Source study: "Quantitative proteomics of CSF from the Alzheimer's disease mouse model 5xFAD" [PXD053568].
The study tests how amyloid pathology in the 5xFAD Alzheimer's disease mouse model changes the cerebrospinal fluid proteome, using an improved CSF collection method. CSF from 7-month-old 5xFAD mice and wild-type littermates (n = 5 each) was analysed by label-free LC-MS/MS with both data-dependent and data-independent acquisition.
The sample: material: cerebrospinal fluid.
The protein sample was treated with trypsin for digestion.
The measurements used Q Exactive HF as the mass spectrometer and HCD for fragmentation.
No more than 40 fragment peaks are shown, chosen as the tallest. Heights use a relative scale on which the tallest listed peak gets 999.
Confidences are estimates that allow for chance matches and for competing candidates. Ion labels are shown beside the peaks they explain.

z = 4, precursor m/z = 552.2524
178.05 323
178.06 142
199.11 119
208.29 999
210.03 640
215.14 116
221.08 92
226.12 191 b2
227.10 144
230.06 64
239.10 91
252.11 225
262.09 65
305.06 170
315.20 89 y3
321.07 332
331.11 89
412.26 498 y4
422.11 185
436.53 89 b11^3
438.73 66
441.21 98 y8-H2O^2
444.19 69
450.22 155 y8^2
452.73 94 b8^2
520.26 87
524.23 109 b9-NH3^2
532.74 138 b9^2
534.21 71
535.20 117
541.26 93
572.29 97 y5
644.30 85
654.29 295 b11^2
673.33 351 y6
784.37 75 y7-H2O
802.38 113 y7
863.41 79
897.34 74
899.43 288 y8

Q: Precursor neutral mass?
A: The m/z less the proton mass (1.00728), all multiplied by 4, is 2204.980 Da.

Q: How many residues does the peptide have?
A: Residue count: 19.

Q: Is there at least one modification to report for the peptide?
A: Yes, the peptide has carbamidomethylation on C7, carbamidomethylation on C9 and carbamidomethylation on C15.

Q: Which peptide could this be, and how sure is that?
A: PQGKPHC(+57.02)VC(+57.02)QDPETC(+57.02)PPAK
Confidence: secure

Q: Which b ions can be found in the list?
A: b2, b8, b9 and b11.

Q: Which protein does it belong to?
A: SPARC-like protein 1 (Sparcl1, P70663), residues 434 to 452.

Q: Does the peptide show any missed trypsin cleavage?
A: No site was missed.

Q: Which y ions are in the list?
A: y3, y4, y5, y6, y7 and y8.